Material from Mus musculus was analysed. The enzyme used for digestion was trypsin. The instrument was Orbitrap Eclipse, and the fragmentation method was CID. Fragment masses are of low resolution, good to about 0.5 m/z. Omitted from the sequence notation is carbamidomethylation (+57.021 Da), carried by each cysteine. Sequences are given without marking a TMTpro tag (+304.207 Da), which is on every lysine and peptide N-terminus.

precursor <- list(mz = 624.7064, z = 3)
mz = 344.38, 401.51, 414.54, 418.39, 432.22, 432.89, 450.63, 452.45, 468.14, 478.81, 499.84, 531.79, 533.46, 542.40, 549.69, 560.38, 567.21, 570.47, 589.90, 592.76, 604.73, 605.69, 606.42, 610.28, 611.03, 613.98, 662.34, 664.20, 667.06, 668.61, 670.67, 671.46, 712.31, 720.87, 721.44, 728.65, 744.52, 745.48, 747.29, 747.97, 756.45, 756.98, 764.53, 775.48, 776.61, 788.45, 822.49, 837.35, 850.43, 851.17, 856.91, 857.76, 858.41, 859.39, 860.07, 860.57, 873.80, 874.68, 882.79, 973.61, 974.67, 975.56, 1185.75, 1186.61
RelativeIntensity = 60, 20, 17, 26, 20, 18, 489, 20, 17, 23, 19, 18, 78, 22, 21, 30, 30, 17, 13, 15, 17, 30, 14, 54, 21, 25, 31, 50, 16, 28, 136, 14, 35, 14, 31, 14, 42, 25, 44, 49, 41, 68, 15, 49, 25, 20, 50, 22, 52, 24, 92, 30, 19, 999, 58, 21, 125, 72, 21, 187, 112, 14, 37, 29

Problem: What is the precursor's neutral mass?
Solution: First m/z − 1.00728, then × 3: 1871.097 Da.

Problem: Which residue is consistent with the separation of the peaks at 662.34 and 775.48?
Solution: Observed difference: 113.14. Matching residue: leucine or isoleucine (L/I). Residue mass: 113.08.

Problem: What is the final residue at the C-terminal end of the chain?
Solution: Arginine, R.

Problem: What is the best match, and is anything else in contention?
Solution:
#1 LLRPDVVLETAWR (confidence 0.99)

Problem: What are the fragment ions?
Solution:
  418.39 b_1
  450.63 b_5²⁺
  533.46 y_4
  549.69 b_7²⁺
  662.34 y_5
  670.67 b_9²⁺
  775.48 y_6
  776.61 y_6 M+1
  973.61 y_8
  974.67 y_8 M+1
  1185.75 y_10
  1186.61 y_10 M+1

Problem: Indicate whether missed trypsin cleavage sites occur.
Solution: None present.